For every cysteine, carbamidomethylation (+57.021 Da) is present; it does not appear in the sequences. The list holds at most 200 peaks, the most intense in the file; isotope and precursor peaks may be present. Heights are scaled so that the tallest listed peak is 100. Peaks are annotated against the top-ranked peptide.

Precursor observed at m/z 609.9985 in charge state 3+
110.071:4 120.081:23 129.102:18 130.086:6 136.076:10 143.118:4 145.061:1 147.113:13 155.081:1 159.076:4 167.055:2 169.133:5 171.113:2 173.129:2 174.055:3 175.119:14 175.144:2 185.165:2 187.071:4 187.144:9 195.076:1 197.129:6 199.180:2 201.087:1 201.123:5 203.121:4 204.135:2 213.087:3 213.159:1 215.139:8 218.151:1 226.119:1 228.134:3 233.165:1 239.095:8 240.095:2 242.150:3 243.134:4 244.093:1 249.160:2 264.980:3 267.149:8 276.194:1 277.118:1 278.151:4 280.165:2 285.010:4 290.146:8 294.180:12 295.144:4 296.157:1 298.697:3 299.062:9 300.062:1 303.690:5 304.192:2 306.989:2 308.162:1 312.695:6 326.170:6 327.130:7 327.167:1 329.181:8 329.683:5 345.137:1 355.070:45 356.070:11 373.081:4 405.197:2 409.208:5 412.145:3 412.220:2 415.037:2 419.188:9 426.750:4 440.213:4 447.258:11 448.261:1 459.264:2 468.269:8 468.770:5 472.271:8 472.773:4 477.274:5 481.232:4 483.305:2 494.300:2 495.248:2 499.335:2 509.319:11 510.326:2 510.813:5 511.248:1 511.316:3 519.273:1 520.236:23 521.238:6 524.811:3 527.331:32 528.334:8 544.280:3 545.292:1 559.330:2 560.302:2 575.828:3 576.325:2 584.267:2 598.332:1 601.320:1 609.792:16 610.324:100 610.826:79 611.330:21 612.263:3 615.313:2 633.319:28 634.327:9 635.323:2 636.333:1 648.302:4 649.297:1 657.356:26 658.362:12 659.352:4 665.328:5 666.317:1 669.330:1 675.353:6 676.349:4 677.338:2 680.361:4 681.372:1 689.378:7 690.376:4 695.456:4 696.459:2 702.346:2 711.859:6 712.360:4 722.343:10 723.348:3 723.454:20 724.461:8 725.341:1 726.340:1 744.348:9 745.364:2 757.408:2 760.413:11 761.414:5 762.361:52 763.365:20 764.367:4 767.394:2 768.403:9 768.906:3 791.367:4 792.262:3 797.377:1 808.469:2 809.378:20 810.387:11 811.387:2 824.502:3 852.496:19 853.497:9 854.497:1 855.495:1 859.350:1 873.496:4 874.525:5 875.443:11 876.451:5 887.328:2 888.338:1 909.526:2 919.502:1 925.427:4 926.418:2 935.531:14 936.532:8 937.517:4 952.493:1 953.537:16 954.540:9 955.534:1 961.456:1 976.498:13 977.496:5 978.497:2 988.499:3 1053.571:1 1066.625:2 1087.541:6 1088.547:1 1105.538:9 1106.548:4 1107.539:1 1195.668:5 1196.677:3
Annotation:
| m/z | ion |
|---|---|
| 175.119 | y1 |
| 290.146 | y2 |
| 419.188 | y3 |
| 520.236 | y4 |
| 633.319 | y5 |
| 762.361 | y6 |
| 875.443 | y7 |
| 976.498 | y8 |
| 1105.538 | y9 |
| 527.331 | b5 |
| 312.695 | b6++ |
| 723.454 | b7 |
| 852.496 | b8 |
| 426.750 | b8++ |
| 953.537 | b9 |
| 477.274 | b9++ |
| 1066.625 | b10 |
| 1195.668 | b11 |
| 598.332 | b11++ |
| 615.313 | y5-H2O |
| 308.162 | y5-H2O++ |
| 744.348 | y6-H2O |
| 120.081 | b2-NH3++ |
| 509.319 | b5-H2O |
| 303.690 | b6-H2O++ |
| 935.531 | b9-H2O |
| 468.269 | b9-H2O++ |
| 524.811 | b10-H2O++ |
| 499.335 | a5 |
| 695.456 | a7 |
| 824.502 | a8 |
| 143.118 | int. LG-CO |
| 159.076 | int. GT |
| 169.133 | int. PV-CO |
| 171.113 | int. LG |
| 185.165 | int. VL-CO |
| 187.144 | int. TI-CO |
| 197.129 | int. PV |
| 213.159 | int. VL |
| 215.139 | int. TI |
| 243.134 | int. IE |
| 326.170 | int. PVE |
| 304.192 | b6-H2O++ isotope |
| 468.770 | b9-H2O++ isotope |
| 510.326 | b5-H2O isotope |
| 521.238 | y4 isotope |
| 528.334 | b5 isotope |
| 634.327 | y5 isotope |
| 696.459 | a7 isotope |
| 724.461 | b7 isotope |
| 763.365 | y6 isotope |
| 764.367 | y6 2nd isotope |
| 853.497 | b8 isotope |
| 854.497 | b8 2nd isotope |
| 855.495 | b8 3rd isotope |
| 876.451 | y7 isotope |
| 936.532 | b9-H2O isotope |
| 954.540 | b9 isotope |
| 977.496 | y8 isotope |
| 978.497 | y8 2nd isotope |
| 1106.548 | y9 isotope |
| 1196.677 | b11 isotope |
Plausible peptides:
1. RVLGTPVETIELTEDR (near certain)
PTMs: none | Molecular formula: C78H134N22O28 | Monoisotopic mass: 1826.9738 Da | Precursor mass error: -0.1 ppm | Protein: Multifunctional protein CAD (CAD, P27708) | Measured neutral mass: 1826.974 Da | Residues whose order the peaks leave open: R1-T5

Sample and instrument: The sample analysed here came from Homo sapiens. Fragmentation technique: HCD.